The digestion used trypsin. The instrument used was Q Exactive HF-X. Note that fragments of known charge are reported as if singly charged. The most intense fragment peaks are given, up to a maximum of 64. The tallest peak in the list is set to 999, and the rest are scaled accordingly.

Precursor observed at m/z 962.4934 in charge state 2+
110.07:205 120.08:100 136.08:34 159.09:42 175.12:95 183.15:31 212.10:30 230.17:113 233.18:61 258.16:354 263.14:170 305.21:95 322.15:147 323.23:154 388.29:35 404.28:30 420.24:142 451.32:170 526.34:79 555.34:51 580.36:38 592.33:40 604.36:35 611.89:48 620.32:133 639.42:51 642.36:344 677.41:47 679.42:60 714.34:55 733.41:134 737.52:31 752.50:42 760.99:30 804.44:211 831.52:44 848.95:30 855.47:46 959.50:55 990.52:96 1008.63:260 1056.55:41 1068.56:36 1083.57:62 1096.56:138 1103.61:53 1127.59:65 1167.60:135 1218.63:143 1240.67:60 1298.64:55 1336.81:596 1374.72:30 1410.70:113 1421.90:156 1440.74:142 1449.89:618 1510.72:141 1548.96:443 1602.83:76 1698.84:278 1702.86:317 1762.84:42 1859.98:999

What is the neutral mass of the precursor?
(m/z − 1.00728) × 2 = 1922.972 Da.

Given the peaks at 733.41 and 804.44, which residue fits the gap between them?
The gap equals 71.03 and corresponds to alanine (A), which has a residue mass of 71.04.

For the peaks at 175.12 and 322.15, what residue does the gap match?
The residue matching the gap of 147.03 is methionine (M) with oxidation, residue mass 147.04.

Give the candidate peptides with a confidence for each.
{"(+304.21)-DAELAWIDGVLDM(+15.99)R": "firm"}

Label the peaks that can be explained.
175.12: y1
322.15: y2
420.24: b1
620.32: b3
733.41: b4
804.44: b5
990.52: b6
1103.61: b7
1218.63: b8
1374.72: b10
1602.83: b12
258.16: y2-CH4SO
642.36: y6-CH4SO
1056.55: y9-CH4SO
1127.59: y10-CH4SO
1240.67: y11-CH4SO
1440.74: y13-CH4SO
592.33: a3
159.09: Imm-W
305.21: cleaved tag